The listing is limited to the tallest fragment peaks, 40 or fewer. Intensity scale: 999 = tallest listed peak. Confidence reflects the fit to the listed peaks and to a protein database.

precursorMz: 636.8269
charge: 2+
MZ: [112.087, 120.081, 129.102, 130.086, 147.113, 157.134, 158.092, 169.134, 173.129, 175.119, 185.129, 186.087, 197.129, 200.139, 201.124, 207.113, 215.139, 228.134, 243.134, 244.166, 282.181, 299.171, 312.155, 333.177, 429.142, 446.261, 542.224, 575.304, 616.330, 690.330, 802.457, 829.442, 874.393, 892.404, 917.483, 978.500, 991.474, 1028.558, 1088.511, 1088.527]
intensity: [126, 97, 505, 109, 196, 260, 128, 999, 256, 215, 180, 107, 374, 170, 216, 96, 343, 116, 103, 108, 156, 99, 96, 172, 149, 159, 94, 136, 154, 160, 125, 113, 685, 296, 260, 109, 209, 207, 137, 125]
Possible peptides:
1. LAPVW[Oxidation]DELGEK (high)
Modified residues: oxidation on W5 | Elemental formula: C58H89N13O19 | Calculated monoisotopic mass: 1271.6398 Da | Backbone bonds with an ion: 8 of 10 | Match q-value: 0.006 | Source protein: Protein disulfide-isomerase (LOC118272081, A0A9R0D8G2) | Protein positions: 400-410 | Precursor neutral mass: 1271.639 Da | Order not shown by the fragments: L1-A2, G9-E10
Peaks accounted for:
- y1-H2O+, 129.10
- y1-NH3+, 130.09
- y1+, 147.11
- a2+, 157.13
- b2+, 185.13
- b3+, 282.18
- y3+, 333.18
- y4+, 446.26
- y5+, 575.30
- y6+, 690.33
- y7-H2O+, 874.39
- y7+, 892.40
- y8+, 991.47
- y9+, 1088.53

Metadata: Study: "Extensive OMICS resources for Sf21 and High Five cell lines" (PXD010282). Species listed for the study: Spodoptera frugiperda and Trichoplusia ni. Experimental condition: strain: Sf21; material: cells; extract: tryptic peptides, high pH reversed-phase prefractionated; method: MaxQuant Andromeda peak list, HCD FTMS. Proteins were proteolysed with trypsin. Charge deconvolution was applied to those fragments whose charge was readable.